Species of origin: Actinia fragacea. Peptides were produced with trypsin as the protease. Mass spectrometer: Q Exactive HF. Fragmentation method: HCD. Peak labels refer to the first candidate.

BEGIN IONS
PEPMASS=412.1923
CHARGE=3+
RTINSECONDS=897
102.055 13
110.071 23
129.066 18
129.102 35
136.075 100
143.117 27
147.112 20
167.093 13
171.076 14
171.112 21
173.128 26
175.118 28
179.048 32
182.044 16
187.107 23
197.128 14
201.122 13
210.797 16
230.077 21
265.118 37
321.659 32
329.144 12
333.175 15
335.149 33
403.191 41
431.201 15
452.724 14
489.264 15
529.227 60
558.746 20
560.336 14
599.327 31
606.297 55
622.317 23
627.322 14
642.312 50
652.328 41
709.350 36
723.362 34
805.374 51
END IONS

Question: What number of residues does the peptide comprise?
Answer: Its length is 9 residues.

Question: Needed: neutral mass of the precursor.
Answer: Computed: 1233.555 Da. Method: (m/z − 1.00728) × 3.

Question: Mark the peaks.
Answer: 110.07 = imm(H), 136.08 = imm(Y), 175.12 = y1, 230.08 = ND internal, 265.12 = y3^2, 321.66 = y4^2, 329.14 = NDV internal, 335.15 = y2, 403.19 = y5^2, 452.72 = y6^2, 529.23 = y3, 558.75 = y8-NH3^2, 642.31 = y4, 805.37 = y5

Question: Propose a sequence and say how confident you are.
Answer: TNDVYLH[Carbamidomethyl]C[Carbamidomethyl]R
Match probability: 0.90

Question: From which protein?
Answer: ZP domain-containing protein-like (LOC116286477, A0A6P8H8V9, Actinia tenebrosa), residues 275 to 283.

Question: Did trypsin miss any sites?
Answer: None present.